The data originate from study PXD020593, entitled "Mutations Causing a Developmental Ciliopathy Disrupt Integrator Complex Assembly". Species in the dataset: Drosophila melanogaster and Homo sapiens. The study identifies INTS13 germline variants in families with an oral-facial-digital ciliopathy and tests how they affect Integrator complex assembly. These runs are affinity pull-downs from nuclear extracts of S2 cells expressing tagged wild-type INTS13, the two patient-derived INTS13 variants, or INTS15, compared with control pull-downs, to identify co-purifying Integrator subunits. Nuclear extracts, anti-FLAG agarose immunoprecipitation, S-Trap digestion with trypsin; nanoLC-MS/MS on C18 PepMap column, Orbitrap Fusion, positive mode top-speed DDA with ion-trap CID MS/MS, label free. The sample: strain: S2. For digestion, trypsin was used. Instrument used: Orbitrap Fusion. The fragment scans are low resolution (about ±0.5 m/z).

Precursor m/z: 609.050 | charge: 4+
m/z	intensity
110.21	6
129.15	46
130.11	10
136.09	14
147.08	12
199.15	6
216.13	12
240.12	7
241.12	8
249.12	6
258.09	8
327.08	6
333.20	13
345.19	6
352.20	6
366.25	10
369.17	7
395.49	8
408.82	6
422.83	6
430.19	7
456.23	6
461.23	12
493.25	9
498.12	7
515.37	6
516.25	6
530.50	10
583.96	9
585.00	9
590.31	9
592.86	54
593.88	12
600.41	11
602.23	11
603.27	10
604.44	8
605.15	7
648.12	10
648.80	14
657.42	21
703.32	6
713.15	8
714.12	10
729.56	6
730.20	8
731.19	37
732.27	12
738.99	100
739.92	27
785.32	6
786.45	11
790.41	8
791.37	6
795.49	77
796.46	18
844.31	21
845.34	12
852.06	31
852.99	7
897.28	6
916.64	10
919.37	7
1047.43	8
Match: SKEEQELIYEHQESLEKGEK - 99%
Modifications: none
Chemical formula: C104H165N27O40
Theoretical neutral mass: 2432.1707 Da
Backbone bonds with an ion: 16 of 19
Protein match: GEO12024p1 (Dmel\CG15019, Q9VZC8)
Protein's organism: Drosophila melanogaster
Order taken from the database: S1-K2, E4-Q5, G18-E19
Matched peaks: 147.08 -> y1, 333.20 -> y3, 461.23 -> y4, 590.31 -> y5, 703.32 -> y6, 352.20 -> y6++, 790.41 -> y7, 919.37 -> y8, 1047.43 -> y9, 592.86 -> y10++, 657.42 -> y11++, 738.99 -> y12++, 493.25 -> y12+++, 795.49 -> y13++, 852.06 -> y14++, 916.64 -> y15++, 216.13 -> b2, 345.19 -> b3, 602.23 -> b5, 731.19 -> b6, 366.25 -> b6++, 844.31 -> b7, 422.83 -> b7++, 129.15 -> y1-H2O, 258.09 -> y2-H2O, 583.96 -> y10-H2O++, 786.45 -> y13-H2O++, 199.15 -> b2-NH3, 327.08 -> b3-H2O, 456.23 -> b4-H2O, 395.49 -> y10+++ or y7++, 136.09 -> Imm-Y, 732.27 -> b6 13C, 845.34 -> b7 13C